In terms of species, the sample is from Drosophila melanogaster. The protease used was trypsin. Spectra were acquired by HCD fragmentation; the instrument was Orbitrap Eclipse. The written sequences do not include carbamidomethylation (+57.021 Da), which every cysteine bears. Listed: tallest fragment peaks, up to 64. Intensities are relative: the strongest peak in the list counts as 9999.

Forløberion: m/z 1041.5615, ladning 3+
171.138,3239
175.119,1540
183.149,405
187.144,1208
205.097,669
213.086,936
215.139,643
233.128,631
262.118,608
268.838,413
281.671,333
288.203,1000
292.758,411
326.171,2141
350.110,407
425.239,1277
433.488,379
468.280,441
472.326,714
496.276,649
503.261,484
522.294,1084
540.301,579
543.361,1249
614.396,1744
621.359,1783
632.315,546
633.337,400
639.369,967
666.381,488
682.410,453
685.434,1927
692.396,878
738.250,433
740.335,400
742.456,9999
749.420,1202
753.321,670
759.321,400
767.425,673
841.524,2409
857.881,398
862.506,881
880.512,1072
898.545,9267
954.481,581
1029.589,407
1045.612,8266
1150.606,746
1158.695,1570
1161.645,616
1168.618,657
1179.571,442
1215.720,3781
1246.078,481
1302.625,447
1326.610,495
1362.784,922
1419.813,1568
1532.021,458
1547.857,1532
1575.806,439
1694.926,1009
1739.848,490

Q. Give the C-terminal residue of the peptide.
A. Arginine [R].

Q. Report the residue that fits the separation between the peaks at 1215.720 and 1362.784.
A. The residue mass of phenylalanine (F) is 147.068, which matches the gap of 147.064.

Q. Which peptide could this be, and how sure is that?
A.
1. TLPDLVAGLSSNPYFGAGFGLFGVGAAAAILR - 0.99

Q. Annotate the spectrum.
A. y1 = 175.119; y2 = 288.203; y4 = 472.326; y5 = 543.361; y6 = 614.396; y7 = 685.434; y8 = 742.456; y9 = 841.524; y10 = 898.545; y11 = 1045.612; y12 = 1158.695; y13 = 1215.720; y14 = 1362.784; y15 = 1419.813; y17 = 1547.857; y18 = 1694.926; b2 = 215.139; b5 = 540.301; b6 = 639.369; b8 = 767.425; b9 = 880.512; b12 = 1168.618; b15 = 1575.806; b5-H2O = 522.294; b6-H2O = 621.359; b7-H2O = 692.396; b8-H2O = 749.420; b9-H2O = 862.506; b12-H2O = 1150.606; a2 = 187.144; internal-FG = 205.097; internal-PD = 213.086; internal-GFG = 262.118; internal-LPD = 326.171; internal-PDLV = 425.239; internal-PDLVA = 496.276